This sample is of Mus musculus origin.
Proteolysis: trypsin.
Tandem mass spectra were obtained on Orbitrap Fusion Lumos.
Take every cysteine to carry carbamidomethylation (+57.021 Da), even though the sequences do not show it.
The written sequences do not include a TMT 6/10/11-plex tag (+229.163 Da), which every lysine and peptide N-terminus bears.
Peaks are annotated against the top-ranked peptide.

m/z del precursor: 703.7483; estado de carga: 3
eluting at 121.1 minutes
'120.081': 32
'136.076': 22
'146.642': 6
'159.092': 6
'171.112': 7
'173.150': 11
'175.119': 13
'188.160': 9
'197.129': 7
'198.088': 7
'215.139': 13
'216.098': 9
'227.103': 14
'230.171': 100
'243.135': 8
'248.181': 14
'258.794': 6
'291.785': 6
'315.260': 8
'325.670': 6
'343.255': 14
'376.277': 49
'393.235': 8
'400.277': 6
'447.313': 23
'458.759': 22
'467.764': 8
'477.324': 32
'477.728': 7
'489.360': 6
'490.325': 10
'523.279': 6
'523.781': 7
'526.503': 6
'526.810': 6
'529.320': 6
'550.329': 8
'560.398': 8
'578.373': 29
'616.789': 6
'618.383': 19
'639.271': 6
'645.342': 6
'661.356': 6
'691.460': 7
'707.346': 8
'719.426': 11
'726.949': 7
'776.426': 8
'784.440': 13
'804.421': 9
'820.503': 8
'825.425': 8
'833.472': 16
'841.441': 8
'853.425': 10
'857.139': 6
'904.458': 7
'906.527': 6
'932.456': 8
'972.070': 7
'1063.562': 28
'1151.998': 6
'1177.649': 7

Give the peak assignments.
  376.28 y1
  477.32 y2
  578.37 y3
  691.46 y4
  820.50 y5
  343.26 b1
  490.33 b2
  618.38 b3
  719.43 b4
  833.47 b5
  1063.56 b7
  315.26 a1
  120.08 imm(F)
  230.17 whole tag

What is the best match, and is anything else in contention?
LFQTNTELLELTTK - 99%

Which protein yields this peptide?
Phospholipid-transporting ATPase 11C (Atp11c, Q9QZW0), residues 690 to 703.

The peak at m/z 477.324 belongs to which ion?
Peak m/z 477.324 -> y2: the last 2 residues (TK), charge 1+.

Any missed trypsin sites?
None.